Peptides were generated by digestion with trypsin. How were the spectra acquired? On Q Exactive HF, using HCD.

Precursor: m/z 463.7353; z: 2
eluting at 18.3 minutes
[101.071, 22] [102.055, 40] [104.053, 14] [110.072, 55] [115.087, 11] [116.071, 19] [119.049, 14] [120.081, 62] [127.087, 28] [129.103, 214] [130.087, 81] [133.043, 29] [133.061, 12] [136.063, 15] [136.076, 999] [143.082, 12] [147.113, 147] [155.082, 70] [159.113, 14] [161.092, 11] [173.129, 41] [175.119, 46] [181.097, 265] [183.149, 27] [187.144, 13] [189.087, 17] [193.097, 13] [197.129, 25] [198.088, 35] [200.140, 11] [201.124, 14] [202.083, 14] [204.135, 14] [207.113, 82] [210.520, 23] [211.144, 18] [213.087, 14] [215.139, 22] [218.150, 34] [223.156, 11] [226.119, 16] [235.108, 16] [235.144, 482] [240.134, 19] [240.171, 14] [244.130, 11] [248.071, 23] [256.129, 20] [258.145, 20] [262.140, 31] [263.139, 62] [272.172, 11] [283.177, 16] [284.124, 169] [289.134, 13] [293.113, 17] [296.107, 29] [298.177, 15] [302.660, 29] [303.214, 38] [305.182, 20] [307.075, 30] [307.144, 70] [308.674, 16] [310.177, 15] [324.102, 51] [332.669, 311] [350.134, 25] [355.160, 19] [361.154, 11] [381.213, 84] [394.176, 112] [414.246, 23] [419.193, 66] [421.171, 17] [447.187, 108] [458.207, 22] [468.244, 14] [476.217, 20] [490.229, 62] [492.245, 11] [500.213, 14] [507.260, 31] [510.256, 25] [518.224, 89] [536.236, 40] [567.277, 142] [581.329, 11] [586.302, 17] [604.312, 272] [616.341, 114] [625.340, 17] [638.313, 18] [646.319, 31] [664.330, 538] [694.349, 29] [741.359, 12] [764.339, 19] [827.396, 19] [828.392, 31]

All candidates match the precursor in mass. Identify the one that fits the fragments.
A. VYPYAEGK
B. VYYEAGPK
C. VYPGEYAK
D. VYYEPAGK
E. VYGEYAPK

C

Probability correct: 0.99
Peak labels: 147.113 [y1] | 218.150 [y2] | 381.213 [y3] | 510.256 [y4] | 567.277 [y5] | 664.330 [y6] | 332.669 [y6 2+] | 827.396 [y7] | 263.139 [b2] | 129.103 [y1-H2O] | 130.087 [y1-NH3] | 200.140 [y2-H2O] | 201.124 [y2-NH3] | 492.245 [y4-H2O] | 646.319 [y6-H2O] | 235.144 [a2] | 127.087 [int(PG-CO)] | 155.082 [int(PG)] | 207.113 [int(YA-CO)] | 235.108 [int(YA)] | 284.124 [int(PGE)] | 293.113 [int(EY)] | 350.134 [int(GEY)] | 421.171 [int(GEYA)] | 447.187 [int(YPGE)] | 518.224 [int(PGEYA)] | 102.055 [imm. E] | 136.076 [imm. Y]